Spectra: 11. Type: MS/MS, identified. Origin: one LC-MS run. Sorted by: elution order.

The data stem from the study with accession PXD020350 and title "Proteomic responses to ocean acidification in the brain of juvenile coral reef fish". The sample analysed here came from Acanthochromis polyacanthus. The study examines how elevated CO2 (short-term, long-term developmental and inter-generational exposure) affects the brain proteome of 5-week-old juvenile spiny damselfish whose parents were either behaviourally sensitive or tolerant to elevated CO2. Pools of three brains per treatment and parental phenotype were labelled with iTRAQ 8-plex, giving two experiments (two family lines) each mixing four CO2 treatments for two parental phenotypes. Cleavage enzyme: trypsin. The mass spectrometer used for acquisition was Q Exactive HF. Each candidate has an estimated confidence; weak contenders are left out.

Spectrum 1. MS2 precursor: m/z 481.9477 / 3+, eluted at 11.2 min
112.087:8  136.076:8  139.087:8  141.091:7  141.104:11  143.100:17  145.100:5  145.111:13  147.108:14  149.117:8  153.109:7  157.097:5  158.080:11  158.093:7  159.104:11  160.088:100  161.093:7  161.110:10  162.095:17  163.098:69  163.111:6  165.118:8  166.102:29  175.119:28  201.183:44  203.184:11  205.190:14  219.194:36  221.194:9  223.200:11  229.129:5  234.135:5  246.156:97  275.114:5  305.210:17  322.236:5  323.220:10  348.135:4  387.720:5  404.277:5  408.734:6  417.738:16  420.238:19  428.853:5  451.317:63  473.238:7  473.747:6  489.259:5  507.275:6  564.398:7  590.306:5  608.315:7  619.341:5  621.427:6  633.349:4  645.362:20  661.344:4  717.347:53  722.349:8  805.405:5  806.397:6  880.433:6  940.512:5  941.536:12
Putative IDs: {"(itraq8)-DSTNTGIK(itraq8)": "90%"}
Fragment assignments:
* 451.317 = y1
* 564.398 = y2
* 621.427 = y3
* 420.238 = b1
* 507.275 = b2
* 608.315 = b3
* 722.349 = b4
* 880.433 = b6
* 489.259 = b2-H2O
* 590.306 = b3-H2O
* 805.405 = b5-H2O
* 806.397 = b5-NH3
* 305.210 = intact tag

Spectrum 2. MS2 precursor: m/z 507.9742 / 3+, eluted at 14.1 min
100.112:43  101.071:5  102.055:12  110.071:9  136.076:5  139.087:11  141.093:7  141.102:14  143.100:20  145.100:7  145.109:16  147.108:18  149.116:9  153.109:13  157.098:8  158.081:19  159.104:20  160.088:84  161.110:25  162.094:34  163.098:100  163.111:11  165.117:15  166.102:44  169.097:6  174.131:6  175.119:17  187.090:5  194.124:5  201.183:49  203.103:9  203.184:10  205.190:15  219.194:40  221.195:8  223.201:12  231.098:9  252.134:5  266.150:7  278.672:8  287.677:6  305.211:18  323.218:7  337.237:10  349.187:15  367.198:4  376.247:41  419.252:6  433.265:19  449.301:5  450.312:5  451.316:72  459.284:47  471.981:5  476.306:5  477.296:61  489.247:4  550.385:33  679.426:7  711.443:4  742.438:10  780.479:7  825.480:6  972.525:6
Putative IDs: {"(itraq8)-ATPPATEVK(itraq8)": "99%"}
Fragment assignments:
* 451.316 = y1
* 550.385 = y2
* 679.426 = y3
* 780.479 = y4
* 376.247 = b1
* 477.296 = b2
* 742.438 = b5
* 972.525 = b7
* 459.284 = b2-H2O
* 825.480 = b6-H2O
* 449.301 = a2
* 266.150 = int PPA
* 367.198 = int TPPA
* 102.055 = E immonium
* 305.211 = intact tag

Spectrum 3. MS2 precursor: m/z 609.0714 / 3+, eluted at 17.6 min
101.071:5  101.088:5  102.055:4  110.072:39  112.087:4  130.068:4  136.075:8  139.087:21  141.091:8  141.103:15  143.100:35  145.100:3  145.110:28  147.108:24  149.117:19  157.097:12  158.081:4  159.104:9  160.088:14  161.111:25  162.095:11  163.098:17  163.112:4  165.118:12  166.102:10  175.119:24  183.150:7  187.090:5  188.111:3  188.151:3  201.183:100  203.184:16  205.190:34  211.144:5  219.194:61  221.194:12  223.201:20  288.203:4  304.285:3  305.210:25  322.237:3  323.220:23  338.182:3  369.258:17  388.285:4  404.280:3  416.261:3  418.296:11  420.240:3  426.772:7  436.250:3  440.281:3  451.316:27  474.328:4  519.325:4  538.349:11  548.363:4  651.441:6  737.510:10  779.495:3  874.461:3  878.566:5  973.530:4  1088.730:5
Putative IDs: {"(itraq8)-K(itraq8)PIVQLSK(itraq8)": "90%"}
Fragment assignments:
* 451.316 = y1
* 538.349 = y2
* 651.441 = y3
* 779.495 = y4
* 878.566 = y5
* 737.510 = b1
* 369.258 = b1++
* 474.328 = b3++
* 101.071 = Q immonium
* 305.210 = intact tag

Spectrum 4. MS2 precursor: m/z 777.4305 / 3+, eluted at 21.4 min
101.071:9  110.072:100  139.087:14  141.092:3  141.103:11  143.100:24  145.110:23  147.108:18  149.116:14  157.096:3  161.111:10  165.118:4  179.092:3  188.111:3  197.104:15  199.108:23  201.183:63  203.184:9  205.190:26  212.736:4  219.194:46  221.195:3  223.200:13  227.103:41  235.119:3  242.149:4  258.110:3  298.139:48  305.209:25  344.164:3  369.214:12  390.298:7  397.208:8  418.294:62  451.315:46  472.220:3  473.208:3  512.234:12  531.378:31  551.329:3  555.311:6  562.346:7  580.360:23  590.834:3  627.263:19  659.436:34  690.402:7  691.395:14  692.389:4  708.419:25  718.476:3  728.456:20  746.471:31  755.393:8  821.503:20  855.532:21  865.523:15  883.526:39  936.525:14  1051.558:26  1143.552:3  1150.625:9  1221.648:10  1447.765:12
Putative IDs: {"(itraq8)-LIQSHPEAVDDIQEK(itraq8)": "99%"}
Fragment assignments:
* 451.315 = y1
* 580.360 = y2
* 708.419 = y3
* 821.503 = y4
* 936.525 = y5
* 1051.558 = y6
* 1150.625 = y7
* 1221.648 = y8
* 1447.765 = y10
* 418.294 = b1
* 531.378 = b2
* 659.436 = b3
* 746.471 = b4
* 883.526 = b5
* 555.311 = b7++
* 590.834 = b8++
* 755.393 = b11++
* 562.346 = y2-H2O
* 690.402 = y3-H2O
* 691.395 = y3-NH3
* 728.456 = b4-H2O
* 865.523 = b5-H2O
* 390.298 = a1
* 718.476 = a4
* 855.532 = a5
* 199.108 = int PE-CO
* 227.103 = int PE
* 235.119 = int HP
* 242.149 = int IQ
* 258.110 = int QE
* 298.139 = int PEA
* 397.208 = int PEAV
* 512.234 = int PEAVD
* 627.263 = int PEAVDD
* 101.071 = Q immonium
* 110.072 = H immonium
* 305.209 = intact tag

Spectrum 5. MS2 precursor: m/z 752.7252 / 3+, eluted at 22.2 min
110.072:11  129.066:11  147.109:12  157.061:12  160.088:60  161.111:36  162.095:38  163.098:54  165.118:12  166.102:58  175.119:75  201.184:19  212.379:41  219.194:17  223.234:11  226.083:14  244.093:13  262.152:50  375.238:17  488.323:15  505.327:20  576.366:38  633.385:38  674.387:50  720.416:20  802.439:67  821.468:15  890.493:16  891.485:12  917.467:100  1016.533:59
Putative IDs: {"(itraq8)-SLAGSTSSSSAVDQGELISR": "99%"}
Fragment assignments:
* 175.119 = y1
* 262.152 = y2
* 375.238 = y3
* 488.323 = y4
* 674.387 = y6
* 802.439 = y7
* 917.467 = y8
* 1016.533 = y9
* 505.327 = b2
* 576.366 = b3
* 633.385 = b4
* 720.416 = b5
* 821.468 = b6
* 890.493 = b7-H2O
* 129.066 = int AG
* 244.093 = int DQ

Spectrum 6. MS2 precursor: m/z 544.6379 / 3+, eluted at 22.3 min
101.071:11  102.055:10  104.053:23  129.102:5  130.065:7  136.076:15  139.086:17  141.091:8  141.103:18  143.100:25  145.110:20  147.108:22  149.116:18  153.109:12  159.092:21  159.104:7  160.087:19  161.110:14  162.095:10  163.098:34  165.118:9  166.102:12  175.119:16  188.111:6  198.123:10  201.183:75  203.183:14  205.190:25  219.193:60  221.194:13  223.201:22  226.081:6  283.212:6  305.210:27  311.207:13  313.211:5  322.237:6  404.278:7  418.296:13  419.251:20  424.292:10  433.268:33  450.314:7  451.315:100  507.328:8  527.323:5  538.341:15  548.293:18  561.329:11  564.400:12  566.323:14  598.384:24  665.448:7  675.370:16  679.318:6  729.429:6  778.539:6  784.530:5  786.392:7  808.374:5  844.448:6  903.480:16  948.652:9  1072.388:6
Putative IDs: {"(itraq8)-QQNLDMFK(itraq8)": "99%"}
Fragment assignments:
* 451.315 = y1
* 598.384 = y2
* 729.429 = y3
* 844.448 = y4
* 433.268 = b1
* 561.329 = b2
* 675.370 = b3
* 903.480 = b5
* 101.071 = Q immonium
* 104.053 = M immonium
* 305.210 = intact tag

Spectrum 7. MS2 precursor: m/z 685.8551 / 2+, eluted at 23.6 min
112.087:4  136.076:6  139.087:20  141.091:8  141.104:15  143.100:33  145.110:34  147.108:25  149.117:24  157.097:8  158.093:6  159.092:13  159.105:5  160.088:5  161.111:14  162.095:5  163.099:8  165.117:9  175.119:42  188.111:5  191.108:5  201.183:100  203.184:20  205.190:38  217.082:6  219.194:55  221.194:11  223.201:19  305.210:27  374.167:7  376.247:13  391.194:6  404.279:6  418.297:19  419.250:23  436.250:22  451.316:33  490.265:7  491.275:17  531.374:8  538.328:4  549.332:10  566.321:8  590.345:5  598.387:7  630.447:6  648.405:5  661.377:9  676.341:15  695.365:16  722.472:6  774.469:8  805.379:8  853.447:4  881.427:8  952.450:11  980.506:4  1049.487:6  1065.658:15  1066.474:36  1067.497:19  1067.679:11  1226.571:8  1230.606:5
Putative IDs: {"(itraq8)-NFEWVSER": "99%"}
Fragment assignments:
* 175.119 = y1
* 391.194 = y3
* 490.265 = y4
* 676.341 = y5
* 805.379 = y6
* 952.450 = y7
* 419.250 = b1
* 566.321 = b2
* 695.365 = b3
* 980.506 = b5
* 158.093 = y1-NH3
* 374.167 = y3-NH3
* 538.328 = a2
* 112.087 = R-NH3 immonium
* 159.092 = W immonium
* 305.210 = intact tag

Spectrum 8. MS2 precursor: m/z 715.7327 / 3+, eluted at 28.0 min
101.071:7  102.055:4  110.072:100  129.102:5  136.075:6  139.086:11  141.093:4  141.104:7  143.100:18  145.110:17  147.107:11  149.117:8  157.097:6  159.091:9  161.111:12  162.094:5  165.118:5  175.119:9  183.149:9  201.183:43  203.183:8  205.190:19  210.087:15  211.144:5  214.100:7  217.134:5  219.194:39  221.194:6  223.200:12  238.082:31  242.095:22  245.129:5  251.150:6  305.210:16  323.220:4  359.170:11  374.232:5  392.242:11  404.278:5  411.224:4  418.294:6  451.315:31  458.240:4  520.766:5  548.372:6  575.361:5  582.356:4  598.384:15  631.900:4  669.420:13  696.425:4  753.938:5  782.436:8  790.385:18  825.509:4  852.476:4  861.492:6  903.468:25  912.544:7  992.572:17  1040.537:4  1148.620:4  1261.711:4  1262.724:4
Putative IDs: {"(itraq8)-SPADDLHLPIAEMK(itraq8)": "99%"}
Fragment assignments:
* 451.315 = y1
* 582.356 = y2
* 782.436 = y4
* 992.572 = y6
* 392.242 = b1
* 790.385 = b5
* 903.468 = b6
* 520.766 = b7++
* 411.224 = int PIAE
* 102.055 = E immonium
* 110.072 = H immonium
* 305.210 = intact tag

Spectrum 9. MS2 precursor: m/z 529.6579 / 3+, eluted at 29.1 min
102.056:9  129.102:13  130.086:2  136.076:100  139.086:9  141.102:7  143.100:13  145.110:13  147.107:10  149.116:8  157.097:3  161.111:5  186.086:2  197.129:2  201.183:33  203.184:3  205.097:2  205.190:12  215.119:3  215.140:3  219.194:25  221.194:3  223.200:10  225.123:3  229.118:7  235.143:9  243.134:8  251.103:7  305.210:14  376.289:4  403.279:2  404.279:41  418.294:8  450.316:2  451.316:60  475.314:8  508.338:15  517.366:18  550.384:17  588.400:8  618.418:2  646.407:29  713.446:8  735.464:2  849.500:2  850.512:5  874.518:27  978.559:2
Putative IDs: {"(itraq8)-VLELDYVK(itraq8)": "99%"}
Fragment assignments:
* 451.316 = y1
* 550.384 = y2
* 713.446 = y3
* 404.279 = b1
* 517.366 = b2
* 646.407 = b3
* 874.518 = b5
* 376.289 = a1
* 215.140 = int LE-CO
* 225.123 = int LE-H2O
* 229.118 = int LD
* 243.134 = int LE
* 102.056 = E immonium
* 136.076 = Y immonium
* 305.210 = intact tag

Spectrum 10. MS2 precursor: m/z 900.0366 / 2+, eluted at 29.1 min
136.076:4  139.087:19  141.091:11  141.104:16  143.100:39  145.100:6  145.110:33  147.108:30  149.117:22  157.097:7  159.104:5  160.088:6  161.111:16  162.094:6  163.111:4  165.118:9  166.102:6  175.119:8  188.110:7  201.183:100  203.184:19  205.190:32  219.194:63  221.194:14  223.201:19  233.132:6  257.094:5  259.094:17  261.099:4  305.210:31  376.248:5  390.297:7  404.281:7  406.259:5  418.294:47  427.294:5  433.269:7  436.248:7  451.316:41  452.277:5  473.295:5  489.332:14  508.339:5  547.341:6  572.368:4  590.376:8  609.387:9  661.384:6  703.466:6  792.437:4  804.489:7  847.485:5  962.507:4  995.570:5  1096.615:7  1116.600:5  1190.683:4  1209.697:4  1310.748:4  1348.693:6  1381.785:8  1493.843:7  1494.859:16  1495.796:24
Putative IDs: {"(itraq8)-IATLTSGLETGK(itraq8)": "99%"}
Fragment assignments:
* 451.316 = y1
* 508.339 = y2
* 609.387 = y3
* 995.570 = y7
* 1096.615 = y8
* 1209.697 = y9
* 1310.748 = y10
* 1381.785 = y11
* 418.294 = b1
* 489.332 = b2
* 590.376 = b3
* 703.466 = b4
* 1190.683 = b9
* 572.368 = b3-H2O
* 390.297 = a1
* 305.210 = intact tag

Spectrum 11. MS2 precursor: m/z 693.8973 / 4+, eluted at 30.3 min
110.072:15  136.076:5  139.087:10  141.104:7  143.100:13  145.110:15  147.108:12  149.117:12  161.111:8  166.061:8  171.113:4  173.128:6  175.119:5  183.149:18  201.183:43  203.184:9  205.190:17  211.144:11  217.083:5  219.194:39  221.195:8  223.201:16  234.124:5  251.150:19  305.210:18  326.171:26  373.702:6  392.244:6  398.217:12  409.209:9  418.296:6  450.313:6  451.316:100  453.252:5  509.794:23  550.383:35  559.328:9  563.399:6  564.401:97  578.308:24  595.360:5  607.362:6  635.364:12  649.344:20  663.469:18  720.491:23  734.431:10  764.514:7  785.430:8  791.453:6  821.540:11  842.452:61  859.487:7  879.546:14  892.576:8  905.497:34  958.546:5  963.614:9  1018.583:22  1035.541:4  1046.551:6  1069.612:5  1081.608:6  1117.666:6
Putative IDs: {"(itraq8)-SADAPLVVRPDSGNPLDTVLK(itraq8)": "99%"}
Fragment assignments:
* 451.316 = y1
* 564.401 = y2
* 663.469 = y3
* 764.514 = y4
* 879.546 = y5
* 392.244 = b1
* 578.308 = b3
* 649.344 = b4
* 859.487 = b6
* 958.546 = b7
* 607.362 = b9++
* 785.430 = b13++
* 842.452 = b14++
* 1046.551 = b18-H2O++
* 326.171 = int PLD
* 305.210 = intact tag
Probable co-eluting peptide: (itraq8)-TTGAVGNIVAATGLVK(itraq8)/3 at m/z 694.09, with y2 550.383, b4 635.364, y4 720.491, b5 734.431, b6 791.453, y5 821.540, y6 892.576, b7 905.497, y7 963.614, b8 1018.583